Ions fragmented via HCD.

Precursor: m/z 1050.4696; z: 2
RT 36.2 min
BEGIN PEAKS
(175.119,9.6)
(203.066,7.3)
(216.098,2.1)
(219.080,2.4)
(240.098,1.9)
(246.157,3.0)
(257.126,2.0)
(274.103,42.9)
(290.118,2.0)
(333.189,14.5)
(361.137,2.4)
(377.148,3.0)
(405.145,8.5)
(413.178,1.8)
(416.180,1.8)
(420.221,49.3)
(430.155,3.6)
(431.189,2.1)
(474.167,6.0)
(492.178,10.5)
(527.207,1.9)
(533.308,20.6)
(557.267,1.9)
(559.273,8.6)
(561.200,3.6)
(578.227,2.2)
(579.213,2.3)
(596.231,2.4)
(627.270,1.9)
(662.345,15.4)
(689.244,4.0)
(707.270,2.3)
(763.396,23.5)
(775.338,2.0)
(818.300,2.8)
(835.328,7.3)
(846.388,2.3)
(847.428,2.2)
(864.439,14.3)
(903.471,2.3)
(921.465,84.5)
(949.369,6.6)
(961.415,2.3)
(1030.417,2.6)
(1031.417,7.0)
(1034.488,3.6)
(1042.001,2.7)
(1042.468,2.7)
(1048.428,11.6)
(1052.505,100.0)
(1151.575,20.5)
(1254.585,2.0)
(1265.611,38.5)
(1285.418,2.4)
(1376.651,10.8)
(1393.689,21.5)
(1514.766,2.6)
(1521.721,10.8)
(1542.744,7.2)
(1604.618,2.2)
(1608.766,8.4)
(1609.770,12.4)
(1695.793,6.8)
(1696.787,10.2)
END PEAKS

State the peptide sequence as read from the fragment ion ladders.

A precursor at m/z 1050.4696 with charge 2+ means a neutral mass of 2098.925 Da.

y-ion ladder, read starting at the C-terminus, from H2O plus a proton (19.018):
y1 175.119: +156.101 = R
y2 246.157: +71.038 = A
y3 333.189: +87.032 = S
y4 420.221: +87.032 = S
y5 533.308: +113.087 = L/I
y6 662.345: +129.037 = E
y7 763.396: +101.051 = T
y8 864.439: +101.043 = T
y9 921.465: +57.026 = G
y10 1052.505: +131.040 = M
y11 1151.575: +99.070 = V
y12 1265.611: +114.036 = N
y13 1393.689: +128.078 = Q
y15 1608.766: +215.077 = a gap that may be N + T, or Q + S (this step gives no order)
y16 1695.793: +87.027 = S
Remainder from the last y ion to MH+: 404.14 = a gap that this step does not resolve

Take a proton (1.007) as the start and read the b series from the N-terminus:
b2 203.066: +202.059 = a gap that may be A + M, or D + S (this step gives no order)
b3 274.103: +71.037 = A
b4 405.145: +131.042 = M
b5 492.178: +87.033 = S
b6 579.213: +87.035 = S
b7 707.270: +128.057 = Q
b8 835.328: +128.058 = Q
b9 949.369: +114.041 = N
b10 1048.428: +99.059 = V

That gives {202.059}AMSSQQNVMGTTELSSAR; these steps do not settle the rest. L is written for L/I.

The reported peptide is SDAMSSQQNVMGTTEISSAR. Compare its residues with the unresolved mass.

- SD: calculated 202.059, observed 202.059
Whole peptide: calculated 2098.926 Da, measured 2098.925.

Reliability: secure
Identified fragments:
  175.119 y1
  246.157 y2
  333.189 y3
  420.221 y4
  533.308 y5
  662.345 y6
  763.396 y7
  864.439 y8
  921.465 y9
  1052.505 y10
  1151.575 y11
  1265.611 y12
  1393.689 y13
  1521.721 y14
  1608.766 y15
  1695.793 y16
  203.066 b2
  274.103 b3
  405.145 b4
  492.178 b5
  579.213 b6
  707.270 b7
  835.328 b8
  949.369 b9
  1048.428 b10
  1034.488 y10-H2O
  1376.651 y13-NH3
  474.167 b5-H2O
  561.200 b6-H2O
  818.300 b8-NH3
  1030.417 b10-H2O
  1031.417 b10-NH3
  377.148 a4
  216.098 int SQ
  219.080 int MS
  257.126 int QQ
  290.118 int AMS
  431.189 int SSQQ
  1609.770 y15 M+1
  1696.787 y16 M+1